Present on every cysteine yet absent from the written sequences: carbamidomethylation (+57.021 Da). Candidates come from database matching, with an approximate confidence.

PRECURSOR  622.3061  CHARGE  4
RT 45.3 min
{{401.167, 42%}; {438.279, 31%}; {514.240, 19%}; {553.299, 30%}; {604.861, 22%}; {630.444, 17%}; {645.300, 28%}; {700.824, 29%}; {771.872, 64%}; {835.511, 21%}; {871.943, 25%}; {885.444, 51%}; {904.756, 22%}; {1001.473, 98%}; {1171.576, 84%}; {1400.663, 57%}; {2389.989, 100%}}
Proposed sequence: GIDDIMVSLAANDGIDWFDYKK
P(correct): 90%
Molecular formula: C112H168N26O36S
Precursor mass error: +4.7 ppm
Intensity explained: 63%
Precursor neutral mass: 2485.195 Da
Assigned peaks: 438.279 is y3 +YKK, 553.299 is y4 +D, 1001.473 is y7 +DWF, 1171.576 is y9 +GI, 1400.663 is y11 +ND, 700.824 is y11^2, 771.872 is y13^2 +AA, 401.167 is b4, 645.300 is b6 +IM

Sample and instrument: Material from Arabidopsis thaliana was analysed. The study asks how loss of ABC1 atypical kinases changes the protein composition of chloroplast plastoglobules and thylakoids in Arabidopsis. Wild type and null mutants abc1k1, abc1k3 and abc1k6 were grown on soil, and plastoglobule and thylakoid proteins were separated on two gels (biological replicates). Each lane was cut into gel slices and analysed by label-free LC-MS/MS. Proteins were proteolysed with trypsin. Which instrument? Q Exactive.